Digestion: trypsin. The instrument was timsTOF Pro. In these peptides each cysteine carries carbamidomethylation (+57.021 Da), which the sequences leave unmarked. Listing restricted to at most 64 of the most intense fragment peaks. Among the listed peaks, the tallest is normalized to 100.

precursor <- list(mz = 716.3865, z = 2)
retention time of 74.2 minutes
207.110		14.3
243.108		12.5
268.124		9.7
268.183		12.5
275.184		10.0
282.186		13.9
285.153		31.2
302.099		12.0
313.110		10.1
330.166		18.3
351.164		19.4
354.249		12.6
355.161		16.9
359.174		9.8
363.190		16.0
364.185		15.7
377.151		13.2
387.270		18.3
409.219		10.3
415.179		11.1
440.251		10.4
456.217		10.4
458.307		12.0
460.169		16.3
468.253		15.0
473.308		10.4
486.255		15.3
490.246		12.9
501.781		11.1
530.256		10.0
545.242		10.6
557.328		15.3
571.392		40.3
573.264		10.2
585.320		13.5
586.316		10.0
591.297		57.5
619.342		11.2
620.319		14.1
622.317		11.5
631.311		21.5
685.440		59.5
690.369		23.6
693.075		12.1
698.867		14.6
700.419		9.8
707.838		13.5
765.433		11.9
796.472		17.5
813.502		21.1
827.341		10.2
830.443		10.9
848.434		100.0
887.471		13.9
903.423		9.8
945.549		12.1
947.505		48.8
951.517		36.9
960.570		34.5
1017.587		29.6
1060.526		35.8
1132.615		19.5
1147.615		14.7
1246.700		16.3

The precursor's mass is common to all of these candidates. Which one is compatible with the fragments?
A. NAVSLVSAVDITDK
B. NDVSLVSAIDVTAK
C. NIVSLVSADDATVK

A. For the b and y ions, the match counts are 8 for A, 0 for B and 0 for C.

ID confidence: 0.99
Peaks accounted for:
m/z 268.124: b_3-NH3
m/z 285.153: b_3
m/z 330.166: internal-DIT
m/z 355.161: b_4-NH3
m/z 363.190: y_3
m/z 468.253: b_5-NH3
m/z 591.297: y_5
m/z 690.369: y_6
m/z 848.434: y_8
m/z 947.505: y_9
m/z 1147.615: y_11
m/z 1246.700: y_12